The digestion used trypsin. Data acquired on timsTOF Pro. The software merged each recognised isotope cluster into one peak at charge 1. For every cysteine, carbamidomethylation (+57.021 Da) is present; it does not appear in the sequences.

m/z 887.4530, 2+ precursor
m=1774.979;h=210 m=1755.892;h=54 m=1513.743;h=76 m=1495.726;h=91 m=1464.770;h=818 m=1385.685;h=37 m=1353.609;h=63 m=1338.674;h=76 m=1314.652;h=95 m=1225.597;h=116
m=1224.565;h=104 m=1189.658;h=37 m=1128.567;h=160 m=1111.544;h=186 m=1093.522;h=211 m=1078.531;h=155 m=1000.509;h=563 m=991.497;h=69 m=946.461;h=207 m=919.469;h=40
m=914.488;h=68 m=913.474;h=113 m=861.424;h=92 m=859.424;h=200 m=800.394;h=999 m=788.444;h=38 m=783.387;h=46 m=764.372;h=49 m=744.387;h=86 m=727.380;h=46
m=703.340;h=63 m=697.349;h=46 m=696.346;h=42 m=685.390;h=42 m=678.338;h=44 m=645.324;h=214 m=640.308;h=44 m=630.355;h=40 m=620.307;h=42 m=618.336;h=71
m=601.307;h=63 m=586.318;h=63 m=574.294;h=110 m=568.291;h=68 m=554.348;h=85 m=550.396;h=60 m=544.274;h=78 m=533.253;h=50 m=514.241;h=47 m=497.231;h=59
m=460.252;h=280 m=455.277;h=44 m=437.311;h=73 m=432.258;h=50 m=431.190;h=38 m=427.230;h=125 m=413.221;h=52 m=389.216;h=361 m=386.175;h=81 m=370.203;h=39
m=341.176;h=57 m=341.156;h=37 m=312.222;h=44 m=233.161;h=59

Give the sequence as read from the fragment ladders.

The precursor ion at m/z 887.4530 carries charge 2+, so its neutral mass is 1772.891 Da.

For the y series, read from the C-terminus and start from water plus a proton (19.018):
y ion 370.203: +351.185 = a stretch of undetermined residues
y ion 427.230: +57.027 = G
y ion 574.294: +147.064 = F
y ion 703.340: +129.046 = E
y ion 800.394: +97.054 = P
y ion 913.474: +113.080 = L/I
y ion 1000.509: +87.035 = S
y ion 1128.567: +128.058 = Q
y ion 1314.652: +186.085 = W
y ion 1385.685: +71.033 = A
y ion 1513.743: +128.058 = Q
The whole peptide (MH+) lies 260.16 above the last y ion, matching a gap consistent with F + L/I

The b ions, taken from the N-terminus, build up from a proton (1.007):
b ion 389.216: +388.209 = a stretch of undetermined residues
b ion 460.252: +71.036 = A
b ion 861.424: +401.172 = a stretch of undetermined residues

Reading, N- to C-terminus: [gap 260.16]QAWQSLPEFG[gap 351.185] (unresolved stretches are given as masses). L stands for leucine or isoleucine, which have the same mass.

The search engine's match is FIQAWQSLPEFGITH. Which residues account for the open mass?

- FI: calculated 260.152, observed 260.16
- ITH: calculated 351.191, observed 351.185
Peptide mass: 1772.889 Da (calculated).

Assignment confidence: secure
Peak annotations: 370.20 y3, 389.22 b3, 427.23 y4, 431.19 PEFG internal, 432.26 a4, 460.25 b4, 514.24 QAWQ internal, 544.27 PEFGI internal, 574.29 y5, 645.32 PEFGIT internal, 703.34 y6, 800.39 y7, 861.42 b7, 913.47 y8, 1000.51 y9, 1111.54 y10-NH3, 1128.57 y10, 1314.65 y11, 1385.69 y12, 1495.73 y13-H2O, 1513.74 y13